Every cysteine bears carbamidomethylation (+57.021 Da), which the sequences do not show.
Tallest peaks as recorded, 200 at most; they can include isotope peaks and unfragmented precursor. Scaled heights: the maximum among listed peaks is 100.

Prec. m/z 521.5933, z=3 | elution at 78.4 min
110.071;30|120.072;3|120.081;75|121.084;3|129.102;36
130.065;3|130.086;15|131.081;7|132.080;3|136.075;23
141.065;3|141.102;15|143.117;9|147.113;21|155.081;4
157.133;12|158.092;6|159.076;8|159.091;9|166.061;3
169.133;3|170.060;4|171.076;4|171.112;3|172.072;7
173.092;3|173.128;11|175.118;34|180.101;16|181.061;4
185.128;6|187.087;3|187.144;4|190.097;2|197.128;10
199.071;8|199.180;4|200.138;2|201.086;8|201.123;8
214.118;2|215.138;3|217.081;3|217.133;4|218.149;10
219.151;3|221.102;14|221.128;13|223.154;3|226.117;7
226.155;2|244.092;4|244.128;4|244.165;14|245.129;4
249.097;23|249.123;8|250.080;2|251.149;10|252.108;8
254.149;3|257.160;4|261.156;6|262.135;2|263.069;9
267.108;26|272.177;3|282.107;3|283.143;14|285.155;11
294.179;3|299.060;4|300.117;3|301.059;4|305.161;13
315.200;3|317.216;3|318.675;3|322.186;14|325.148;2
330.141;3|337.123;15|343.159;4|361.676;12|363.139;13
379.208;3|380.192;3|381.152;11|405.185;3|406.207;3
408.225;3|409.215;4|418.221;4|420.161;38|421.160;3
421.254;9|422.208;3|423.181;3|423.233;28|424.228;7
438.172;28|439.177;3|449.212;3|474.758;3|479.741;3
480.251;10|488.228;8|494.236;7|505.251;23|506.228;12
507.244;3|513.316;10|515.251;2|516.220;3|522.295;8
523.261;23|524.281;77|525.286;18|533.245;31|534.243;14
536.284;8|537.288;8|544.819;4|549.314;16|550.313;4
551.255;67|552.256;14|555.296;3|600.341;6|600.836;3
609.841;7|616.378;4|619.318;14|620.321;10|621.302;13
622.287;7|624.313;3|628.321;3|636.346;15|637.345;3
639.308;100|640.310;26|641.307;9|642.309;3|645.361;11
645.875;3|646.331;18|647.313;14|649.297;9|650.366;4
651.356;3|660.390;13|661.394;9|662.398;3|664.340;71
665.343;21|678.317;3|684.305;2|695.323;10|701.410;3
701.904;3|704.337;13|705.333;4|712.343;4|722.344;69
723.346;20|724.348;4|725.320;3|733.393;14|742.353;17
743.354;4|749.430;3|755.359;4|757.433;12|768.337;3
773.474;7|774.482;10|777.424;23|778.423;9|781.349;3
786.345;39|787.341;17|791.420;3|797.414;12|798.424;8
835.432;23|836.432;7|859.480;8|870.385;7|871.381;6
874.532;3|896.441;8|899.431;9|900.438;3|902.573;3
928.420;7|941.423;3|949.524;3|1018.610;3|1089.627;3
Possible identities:
1) EHNGLLLM[+15.9949]DTTFR (prob. 0.99)
PTMs: oxidation on M8
Elemental formula: C67H107N19O22S
Monoisotopic mass: 1561.7559 Da
Matched intensity: 56%
Cleavages seen: 11 of 12
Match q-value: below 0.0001
Protein: pyruvate carboxylase (MEDL_25754, A0A8S3RTJ0)
Protein positions: 604-616
Stretches of unproven order: E1-H2
Peak labels: imm. H (110.07), imm. F (120.08), imm. F isotope (121.08), internal GL-CO (143.12), y1-NH3+ (158.09), internal GL (171.11), internal NG (172.07), y1+ (175.12), internal DT-H2O (199.07), internal DT (217.08), internal TF-CO (221.13), b2-H2O+ (249.10), internal TF (249.12), internal HN (252.11), internal M[+15.9949]D (263.07), b2+ (267.11), internal NGL (285.16), y2-NH3+ (305.16), y2+ (322.19), b3-H2O+ (363.14), b3+ (381.15), y3-NH3+ (406.21), b4-H2O+ (420.16), y3+ (423.23), b4+ (438.17), b4+ isotope (439.18), a5+ (523.26), y4+ (524.28), y4+ isotope (525.29), b5-H2O+ (533.25), b5-H2O+ isotope (534.24), b5+ (551.26), b5+ isotope (552.26), y5-NH3+ (622.29), a6+ (636.35), a6+ isotope (637.35), y5+ (639.31), y5+ isotope (640.31), b6-H2O+ (646.33), b6-NH3+ (647.31), b6+ (664.34), b6+ isotope (665.34), y6-CH4SO+ (722.34), y6-CH4SO+ isotope (723.35), y6-CH4SO+ 2nd isotope (724.35), a7+ (749.43), y6-H2O+ (768.34), b7+ (777.42), b7+ isotope (778.42), y6+ (786.35), y6+ isotope (787.34), y7-CH4SO+ (835.43), y7-CH4SO+ isotope (836.43), y7+ (899.43), y7+ isotope (900.44)

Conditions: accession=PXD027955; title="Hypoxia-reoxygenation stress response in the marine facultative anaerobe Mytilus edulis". The sample analysed here came from Mytilus edulis. The study tests how isolated mitochondria of the blue mussel respond to acute hypoxia-reoxygenation stress (10 min anoxia then 15 min reoxygenation) compared with normoxic controls. Enriched mitochondrial phosphoproteins were analysed by label-free LC-MS/MS in five biological replicates per condition. The sample: material: digestive gland mitochondria; extract: phosphoprotein enrichment; treatment: hypoxia-reoxygenation (10 min anoxia, 15 min reoxygenation). Enzyme: trypsin. The measurements were made on Q Exactive.